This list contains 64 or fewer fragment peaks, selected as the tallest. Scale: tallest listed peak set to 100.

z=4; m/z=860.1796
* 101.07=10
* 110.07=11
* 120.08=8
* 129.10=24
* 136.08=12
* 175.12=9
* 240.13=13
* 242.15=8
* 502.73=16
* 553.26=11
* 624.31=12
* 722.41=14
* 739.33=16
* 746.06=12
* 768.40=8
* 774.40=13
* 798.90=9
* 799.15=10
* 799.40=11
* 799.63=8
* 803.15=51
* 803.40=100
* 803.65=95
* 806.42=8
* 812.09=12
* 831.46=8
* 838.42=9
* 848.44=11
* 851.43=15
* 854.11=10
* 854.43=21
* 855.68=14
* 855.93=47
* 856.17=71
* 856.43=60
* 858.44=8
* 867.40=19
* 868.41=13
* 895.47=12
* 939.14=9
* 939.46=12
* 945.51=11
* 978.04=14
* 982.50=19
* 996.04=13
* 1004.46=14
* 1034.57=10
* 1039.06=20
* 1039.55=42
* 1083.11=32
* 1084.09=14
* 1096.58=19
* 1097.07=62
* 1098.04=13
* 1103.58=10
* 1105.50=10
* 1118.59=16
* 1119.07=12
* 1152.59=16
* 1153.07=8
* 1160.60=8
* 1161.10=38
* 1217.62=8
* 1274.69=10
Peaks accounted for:
  175.12 y1+
  624.31 y6+
  739.33 y7+
  867.40 y8+
  1004.46 y9+
  502.73 y9++
  1105.50 y10+
  803.15 y28++++
  982.50 b17++
  1217.62 b21++
  855.93 parent-NH3++++
  242.15 internal GLA
  101.07 imm. Q
  110.07 imm. H
  120.08 imm. F
  136.08 imm. Y
  803.40 y28++++ isotope
  803.65 y28++++ 2nd isotope
  856.17 parent-NH3++++ isotope
  856.43 parent-NH3++++ 2nd isotope
Top hit: IDSRERYMKGLAQLCAQIQQTHQDASGSFR
Confidence in the match: probable
Other possibilities: -
Modifications: none | Molecular formula: C144H233N47O47S2 | Precursor mass error: +4.8 ppm | Organism: Akkermansia muciniphila | Measured neutral mass: 3436.689 Da | Order not fixed by the main ion series: I1-D2, S3-Q17, I18-Q20, A25-F29

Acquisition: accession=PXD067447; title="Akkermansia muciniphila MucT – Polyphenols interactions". Source species: Akkermansia muciniphila ATCC BAA-835. Sample conditions: strain: MucT (ATCC BAA-835); material: cells; medium: basal medium; treatment: vehicle control; time: 21 h. Peptides were generated by digestion with trypsin. Data were collected with HCD fragmentation on Orbitrap Exploris 480.